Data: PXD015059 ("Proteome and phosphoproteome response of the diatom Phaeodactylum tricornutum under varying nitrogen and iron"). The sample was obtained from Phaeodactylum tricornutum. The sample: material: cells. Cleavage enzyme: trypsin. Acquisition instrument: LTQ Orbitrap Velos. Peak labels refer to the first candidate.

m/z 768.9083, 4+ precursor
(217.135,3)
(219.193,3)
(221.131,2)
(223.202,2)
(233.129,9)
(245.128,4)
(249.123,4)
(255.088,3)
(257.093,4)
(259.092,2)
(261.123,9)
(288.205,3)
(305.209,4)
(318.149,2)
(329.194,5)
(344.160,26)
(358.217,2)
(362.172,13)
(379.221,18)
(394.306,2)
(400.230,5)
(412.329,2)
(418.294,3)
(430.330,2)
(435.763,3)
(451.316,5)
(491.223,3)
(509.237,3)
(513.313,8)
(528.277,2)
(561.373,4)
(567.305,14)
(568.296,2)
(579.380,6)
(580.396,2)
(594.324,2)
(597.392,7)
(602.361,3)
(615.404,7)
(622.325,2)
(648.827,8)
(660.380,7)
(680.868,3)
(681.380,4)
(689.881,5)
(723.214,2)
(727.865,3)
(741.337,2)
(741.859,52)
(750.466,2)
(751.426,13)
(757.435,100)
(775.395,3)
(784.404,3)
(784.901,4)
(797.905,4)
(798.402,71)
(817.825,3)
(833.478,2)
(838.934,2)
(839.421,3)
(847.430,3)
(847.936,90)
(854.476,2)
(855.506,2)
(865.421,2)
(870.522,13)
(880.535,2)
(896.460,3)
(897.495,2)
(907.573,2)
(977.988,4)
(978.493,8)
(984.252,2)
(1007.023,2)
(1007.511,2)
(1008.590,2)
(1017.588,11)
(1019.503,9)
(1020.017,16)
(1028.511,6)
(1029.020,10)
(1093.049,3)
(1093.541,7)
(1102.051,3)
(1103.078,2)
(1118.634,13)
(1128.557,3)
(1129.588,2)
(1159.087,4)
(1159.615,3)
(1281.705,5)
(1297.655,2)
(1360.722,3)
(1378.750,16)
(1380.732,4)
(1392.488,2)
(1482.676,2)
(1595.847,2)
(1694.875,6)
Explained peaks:
PF-CO internal	217.135
PY-CO internal	233.129
PF internal	245.128
TF internal	249.123
PY internal	261.123
y3	329.194
FVD internal	362.172
y7²⁺	379.221
y4	400.230
y8²⁺	435.763
PYTF internal	509.237
y5	513.313
b2	567.305
PYTFL internal	622.325
b8²⁺	648.827
y6	660.380
y12-H2O²⁺	680.868
y12²⁺	689.881
b10²⁺	741.859
y7	757.435
b11²⁺	798.402
b12-H2O²⁺	838.934
b12-NH3²⁺	839.421
b12²⁺	847.936
y8	870.522
b13²⁺	896.460
b14²⁺	977.988
b14²⁺+i	978.493
y9	1017.588
b15-H2O²⁺	1019.503
b15-NH3²⁺	1020.017
b15²⁺	1028.511
b15²⁺+i	1029.020
b16-H2O²⁺	1093.049
b16-NH3²⁺	1093.541
b16²⁺	1102.051
y10	1118.634
y11	1281.705
y12-H2O	1360.722
y12	1378.750
b12	1694.875
Best hit: [+304.2054]-FDPDRFVDGEIVPYTFLPFIAGPR
Assignment confidence: 99%
Elemental formula: C140[13C]7H214N33[15N]O38 | Precursor error: -0.7 ppm | Bonds covered: 14 of 23 | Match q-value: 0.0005